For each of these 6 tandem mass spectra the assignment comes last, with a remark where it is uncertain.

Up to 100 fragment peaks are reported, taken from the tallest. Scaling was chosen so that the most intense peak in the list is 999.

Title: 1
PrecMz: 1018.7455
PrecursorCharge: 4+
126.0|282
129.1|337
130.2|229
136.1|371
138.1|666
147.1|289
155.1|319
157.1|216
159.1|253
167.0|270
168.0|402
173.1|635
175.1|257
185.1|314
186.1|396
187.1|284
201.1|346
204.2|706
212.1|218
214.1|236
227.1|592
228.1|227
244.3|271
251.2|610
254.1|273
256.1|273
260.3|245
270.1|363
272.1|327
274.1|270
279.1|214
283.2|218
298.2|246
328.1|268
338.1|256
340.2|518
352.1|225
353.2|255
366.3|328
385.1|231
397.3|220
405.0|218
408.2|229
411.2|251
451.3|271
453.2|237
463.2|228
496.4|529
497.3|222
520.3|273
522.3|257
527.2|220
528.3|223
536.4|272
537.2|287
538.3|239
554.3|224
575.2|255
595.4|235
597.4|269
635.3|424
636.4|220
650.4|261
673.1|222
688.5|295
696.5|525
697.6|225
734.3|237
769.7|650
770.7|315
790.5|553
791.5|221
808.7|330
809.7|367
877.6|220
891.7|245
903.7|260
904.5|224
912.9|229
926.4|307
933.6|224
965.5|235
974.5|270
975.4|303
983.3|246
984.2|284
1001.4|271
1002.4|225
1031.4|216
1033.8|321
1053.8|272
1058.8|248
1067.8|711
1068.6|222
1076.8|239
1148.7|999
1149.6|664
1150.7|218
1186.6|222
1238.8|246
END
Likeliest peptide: unassigned

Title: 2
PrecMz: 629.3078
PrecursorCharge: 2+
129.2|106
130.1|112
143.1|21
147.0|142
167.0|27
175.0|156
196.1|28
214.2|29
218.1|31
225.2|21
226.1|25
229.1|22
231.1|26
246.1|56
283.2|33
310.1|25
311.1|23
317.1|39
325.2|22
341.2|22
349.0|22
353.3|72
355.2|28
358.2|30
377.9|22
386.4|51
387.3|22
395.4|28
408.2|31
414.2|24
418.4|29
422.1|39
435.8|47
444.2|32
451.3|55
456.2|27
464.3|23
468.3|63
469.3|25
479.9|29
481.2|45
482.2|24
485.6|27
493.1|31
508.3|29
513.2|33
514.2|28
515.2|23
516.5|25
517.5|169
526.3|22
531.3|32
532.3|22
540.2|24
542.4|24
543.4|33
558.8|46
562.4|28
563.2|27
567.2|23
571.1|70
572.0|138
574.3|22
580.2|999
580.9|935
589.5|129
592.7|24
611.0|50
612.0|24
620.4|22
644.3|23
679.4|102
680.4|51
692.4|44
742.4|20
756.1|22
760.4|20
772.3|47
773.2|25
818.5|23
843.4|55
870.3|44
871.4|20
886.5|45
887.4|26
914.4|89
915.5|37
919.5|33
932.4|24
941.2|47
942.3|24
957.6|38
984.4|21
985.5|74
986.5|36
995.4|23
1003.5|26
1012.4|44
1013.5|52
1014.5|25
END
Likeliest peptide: QKEVSS[Phospho]TTK[Acetyl]K
Probability: 0.30
Could also be: QKEVSSTT[Phospho]K[Acetyl]K, 0.25; QKEVS[Phospho]STTK[Acetyl]K, 0.25; QKEVSST[Phospho]TK[Acetyl]K, 0.15
The peaks do not settle the modification site.
Assignments for the leading candidate: 147.0 y1+, 317.1 y2+, 572.0 b5+, 941.2 b8+, 129.2 y1-H2O+, 130.1 y1-NH3+, 742.4 b7-H3PO4+, 843.4 b8-H3PO4+, 1013.5 b9-H3PO4+, 229.1 a2+, 358.2 a3+, 580.2 precursor-H3PO4++, 942.3 b8+ iso1, 1014.5 b9-H3PO4+ iso1

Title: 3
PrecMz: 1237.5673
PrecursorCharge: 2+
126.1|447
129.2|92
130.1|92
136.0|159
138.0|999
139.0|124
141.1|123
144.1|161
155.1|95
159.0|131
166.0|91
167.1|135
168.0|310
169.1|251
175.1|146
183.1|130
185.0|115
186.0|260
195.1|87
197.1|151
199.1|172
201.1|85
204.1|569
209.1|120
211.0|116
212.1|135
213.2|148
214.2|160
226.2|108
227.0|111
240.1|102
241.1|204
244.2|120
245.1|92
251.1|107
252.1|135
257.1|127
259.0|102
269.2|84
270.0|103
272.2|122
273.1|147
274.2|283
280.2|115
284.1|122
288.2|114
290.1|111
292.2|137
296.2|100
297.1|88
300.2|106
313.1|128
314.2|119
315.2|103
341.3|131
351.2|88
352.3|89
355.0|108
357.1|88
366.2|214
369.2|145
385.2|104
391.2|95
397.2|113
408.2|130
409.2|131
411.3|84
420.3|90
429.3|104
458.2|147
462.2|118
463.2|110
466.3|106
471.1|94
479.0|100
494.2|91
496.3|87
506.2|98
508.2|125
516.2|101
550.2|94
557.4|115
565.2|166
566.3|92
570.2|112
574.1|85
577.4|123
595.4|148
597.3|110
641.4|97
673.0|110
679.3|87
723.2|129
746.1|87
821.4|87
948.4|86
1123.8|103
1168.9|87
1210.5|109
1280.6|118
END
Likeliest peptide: unknown

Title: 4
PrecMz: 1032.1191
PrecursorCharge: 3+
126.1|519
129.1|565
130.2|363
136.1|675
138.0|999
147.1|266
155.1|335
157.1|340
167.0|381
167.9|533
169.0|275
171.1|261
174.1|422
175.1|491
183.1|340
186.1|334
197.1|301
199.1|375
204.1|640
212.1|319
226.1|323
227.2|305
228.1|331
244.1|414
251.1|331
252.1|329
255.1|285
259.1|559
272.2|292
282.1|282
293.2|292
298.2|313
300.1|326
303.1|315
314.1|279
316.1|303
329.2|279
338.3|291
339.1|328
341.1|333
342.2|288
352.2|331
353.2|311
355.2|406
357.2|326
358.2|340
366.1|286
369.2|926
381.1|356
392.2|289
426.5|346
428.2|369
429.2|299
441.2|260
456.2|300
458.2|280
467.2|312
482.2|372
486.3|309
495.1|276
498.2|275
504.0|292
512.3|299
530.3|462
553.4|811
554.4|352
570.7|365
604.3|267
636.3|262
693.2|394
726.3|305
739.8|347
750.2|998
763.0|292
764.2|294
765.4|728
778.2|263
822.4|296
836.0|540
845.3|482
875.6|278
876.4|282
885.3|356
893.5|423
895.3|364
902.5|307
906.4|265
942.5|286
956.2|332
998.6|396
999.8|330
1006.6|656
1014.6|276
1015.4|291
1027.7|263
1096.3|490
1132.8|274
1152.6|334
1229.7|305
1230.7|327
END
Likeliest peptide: unknown

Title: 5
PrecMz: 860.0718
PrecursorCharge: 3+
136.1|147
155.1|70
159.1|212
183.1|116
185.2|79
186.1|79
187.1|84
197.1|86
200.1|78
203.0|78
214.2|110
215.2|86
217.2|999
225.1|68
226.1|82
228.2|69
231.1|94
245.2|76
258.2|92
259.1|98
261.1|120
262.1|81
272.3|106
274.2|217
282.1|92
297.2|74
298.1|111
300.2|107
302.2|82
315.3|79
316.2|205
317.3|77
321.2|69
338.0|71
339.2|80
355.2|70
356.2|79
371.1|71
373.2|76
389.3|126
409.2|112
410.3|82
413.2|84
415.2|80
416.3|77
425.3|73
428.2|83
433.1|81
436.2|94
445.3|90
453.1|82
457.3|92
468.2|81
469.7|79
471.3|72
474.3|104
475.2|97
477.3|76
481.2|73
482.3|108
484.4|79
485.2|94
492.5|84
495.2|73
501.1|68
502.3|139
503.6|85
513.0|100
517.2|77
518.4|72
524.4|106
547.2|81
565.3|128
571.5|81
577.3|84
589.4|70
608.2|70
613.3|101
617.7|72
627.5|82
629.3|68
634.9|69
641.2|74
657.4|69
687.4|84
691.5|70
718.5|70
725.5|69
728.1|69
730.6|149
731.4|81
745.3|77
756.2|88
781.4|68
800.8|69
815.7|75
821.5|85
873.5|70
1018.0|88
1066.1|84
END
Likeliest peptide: no peptide assigned

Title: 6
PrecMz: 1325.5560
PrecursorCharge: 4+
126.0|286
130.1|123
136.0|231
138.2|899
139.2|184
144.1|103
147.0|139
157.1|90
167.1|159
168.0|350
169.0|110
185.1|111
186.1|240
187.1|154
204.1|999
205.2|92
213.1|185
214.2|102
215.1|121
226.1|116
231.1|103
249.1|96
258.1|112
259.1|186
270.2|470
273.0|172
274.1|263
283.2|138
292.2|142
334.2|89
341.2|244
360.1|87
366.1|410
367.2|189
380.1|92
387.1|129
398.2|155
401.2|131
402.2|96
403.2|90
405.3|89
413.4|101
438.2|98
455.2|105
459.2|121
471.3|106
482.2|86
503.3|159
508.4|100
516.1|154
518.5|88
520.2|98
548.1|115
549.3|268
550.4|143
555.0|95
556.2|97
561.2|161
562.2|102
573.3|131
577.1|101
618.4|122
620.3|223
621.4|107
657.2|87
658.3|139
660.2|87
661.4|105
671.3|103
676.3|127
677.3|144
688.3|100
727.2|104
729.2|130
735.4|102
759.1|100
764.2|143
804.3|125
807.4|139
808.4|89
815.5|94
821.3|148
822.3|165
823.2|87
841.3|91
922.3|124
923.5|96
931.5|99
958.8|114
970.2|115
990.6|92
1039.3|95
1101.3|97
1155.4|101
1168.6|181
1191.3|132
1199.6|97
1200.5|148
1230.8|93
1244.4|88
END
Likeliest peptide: no peptide assigned

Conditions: Species sampled: Mus musculus. These spectra were measured on Orbitrap Fusion Lumos. Fragments were measured at unit resolution, so match them within 0.5 m/z.